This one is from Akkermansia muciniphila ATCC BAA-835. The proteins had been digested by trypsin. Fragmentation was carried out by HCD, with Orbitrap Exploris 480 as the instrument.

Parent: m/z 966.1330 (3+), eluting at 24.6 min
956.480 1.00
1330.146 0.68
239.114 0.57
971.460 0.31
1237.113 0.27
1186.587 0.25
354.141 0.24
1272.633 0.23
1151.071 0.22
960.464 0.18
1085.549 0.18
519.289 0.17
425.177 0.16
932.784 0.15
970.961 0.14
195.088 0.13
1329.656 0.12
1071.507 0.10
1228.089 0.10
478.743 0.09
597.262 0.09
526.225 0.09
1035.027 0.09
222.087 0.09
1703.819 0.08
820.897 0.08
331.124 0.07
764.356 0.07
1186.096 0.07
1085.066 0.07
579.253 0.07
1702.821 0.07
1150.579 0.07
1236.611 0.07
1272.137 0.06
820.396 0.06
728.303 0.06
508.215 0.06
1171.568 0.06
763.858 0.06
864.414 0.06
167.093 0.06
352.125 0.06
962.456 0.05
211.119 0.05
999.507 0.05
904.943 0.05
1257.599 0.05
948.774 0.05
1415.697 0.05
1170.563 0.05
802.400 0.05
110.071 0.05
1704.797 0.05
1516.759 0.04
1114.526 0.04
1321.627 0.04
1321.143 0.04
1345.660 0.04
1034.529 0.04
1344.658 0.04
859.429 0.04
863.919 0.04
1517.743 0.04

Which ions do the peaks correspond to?
  110.071 immonium H
  211.119 a2
  239.114 b2
  354.141 b3
  425.177 b4
  478.743 y10^2
  508.215 b5-H2O
  519.289 y5
  526.225 b5
  579.253 b6-H2O
  597.262 b6
  728.303 b7
  763.858 b15^2
  764.356 b15^2 13C
  802.400 y8
  820.396 b16^2
  820.897 b16^2 13C
  859.429 y9
  863.919 b17^2
  864.414 b17^2 13C
  904.943 b18-NH3^2
  956.480 y10
  960.464 precursor-NH3^3
  962.456 b19-NH3^2
  970.961 b19^2
  971.460 b19^2 13C
  1034.529 y21^2
  1035.027 y21^2 13C
  1071.507 y11
  1150.579 y23^2
  1186.096 y24^2
  1228.089 y25-NH3^2
  1236.611 y25^2
  1257.599 y13
  1272.137 y26^2
  1329.656 y27^2

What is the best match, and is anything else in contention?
{"THDATAMTAAERGVNISVDPGPADSVSAR": 0.99}

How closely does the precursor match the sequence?
The computed m/z is 966.1333; the error is therefore -0.3 ppm.

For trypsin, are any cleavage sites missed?
1 altogether: after R12.